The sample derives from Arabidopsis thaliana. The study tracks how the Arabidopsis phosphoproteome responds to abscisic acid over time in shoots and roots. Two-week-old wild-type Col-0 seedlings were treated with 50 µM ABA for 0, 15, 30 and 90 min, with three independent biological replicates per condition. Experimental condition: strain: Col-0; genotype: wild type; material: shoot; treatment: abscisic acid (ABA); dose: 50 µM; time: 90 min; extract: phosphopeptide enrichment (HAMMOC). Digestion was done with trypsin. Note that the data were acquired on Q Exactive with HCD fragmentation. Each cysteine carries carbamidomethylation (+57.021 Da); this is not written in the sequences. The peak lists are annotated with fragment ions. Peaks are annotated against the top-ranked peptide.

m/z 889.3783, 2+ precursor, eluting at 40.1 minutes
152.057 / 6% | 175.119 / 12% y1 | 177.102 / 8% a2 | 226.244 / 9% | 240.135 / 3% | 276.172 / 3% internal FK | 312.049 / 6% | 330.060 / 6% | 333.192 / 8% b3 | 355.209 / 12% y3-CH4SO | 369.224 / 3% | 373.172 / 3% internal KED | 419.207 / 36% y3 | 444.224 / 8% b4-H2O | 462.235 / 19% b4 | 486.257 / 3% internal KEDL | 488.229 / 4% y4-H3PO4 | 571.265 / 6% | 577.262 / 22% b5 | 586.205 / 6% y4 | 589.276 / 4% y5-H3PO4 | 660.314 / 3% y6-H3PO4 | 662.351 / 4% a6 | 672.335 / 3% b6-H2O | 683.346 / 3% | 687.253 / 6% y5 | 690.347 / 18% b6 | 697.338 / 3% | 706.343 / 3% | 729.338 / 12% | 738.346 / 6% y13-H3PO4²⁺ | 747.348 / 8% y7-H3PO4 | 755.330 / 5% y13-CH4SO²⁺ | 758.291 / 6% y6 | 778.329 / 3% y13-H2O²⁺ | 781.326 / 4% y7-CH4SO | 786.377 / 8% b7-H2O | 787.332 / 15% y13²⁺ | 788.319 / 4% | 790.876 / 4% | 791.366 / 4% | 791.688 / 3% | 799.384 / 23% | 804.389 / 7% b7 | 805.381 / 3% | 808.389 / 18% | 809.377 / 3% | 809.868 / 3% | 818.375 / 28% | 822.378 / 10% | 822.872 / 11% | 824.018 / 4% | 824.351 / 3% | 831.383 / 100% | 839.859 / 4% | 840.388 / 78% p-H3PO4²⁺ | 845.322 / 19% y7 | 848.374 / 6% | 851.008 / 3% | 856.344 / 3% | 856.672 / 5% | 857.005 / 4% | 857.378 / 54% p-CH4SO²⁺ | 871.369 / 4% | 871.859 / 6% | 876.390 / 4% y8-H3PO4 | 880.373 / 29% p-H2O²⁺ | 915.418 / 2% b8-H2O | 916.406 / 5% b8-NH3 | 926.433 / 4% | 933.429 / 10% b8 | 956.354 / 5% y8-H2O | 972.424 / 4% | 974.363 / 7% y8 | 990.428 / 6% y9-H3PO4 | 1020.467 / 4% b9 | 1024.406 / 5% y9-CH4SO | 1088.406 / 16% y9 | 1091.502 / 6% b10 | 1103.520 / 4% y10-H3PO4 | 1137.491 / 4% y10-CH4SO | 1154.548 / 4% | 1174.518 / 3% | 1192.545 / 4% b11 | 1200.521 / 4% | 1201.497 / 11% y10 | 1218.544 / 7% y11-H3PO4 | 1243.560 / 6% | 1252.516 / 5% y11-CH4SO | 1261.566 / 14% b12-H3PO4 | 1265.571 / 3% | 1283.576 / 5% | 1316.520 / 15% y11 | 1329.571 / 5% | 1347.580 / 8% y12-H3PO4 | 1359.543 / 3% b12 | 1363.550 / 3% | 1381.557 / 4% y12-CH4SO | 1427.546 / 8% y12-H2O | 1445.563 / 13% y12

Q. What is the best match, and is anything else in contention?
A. GFKEDLNESATS[Phospho]PM[Oxidation]R
Probability: 0.99

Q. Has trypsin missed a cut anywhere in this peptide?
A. The chain stayed uncut after K3, which makes 1.

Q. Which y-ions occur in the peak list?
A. y1, y3, y4, y5, y6, y7, y8, y9, y10, y11, y12 and y13.

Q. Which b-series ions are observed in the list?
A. b3, b4, b5, b6, b7, b8, b9, b10, b11 and b12.

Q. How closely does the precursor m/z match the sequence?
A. m/z (calc) = 889.3768; error = +1.7 ppm.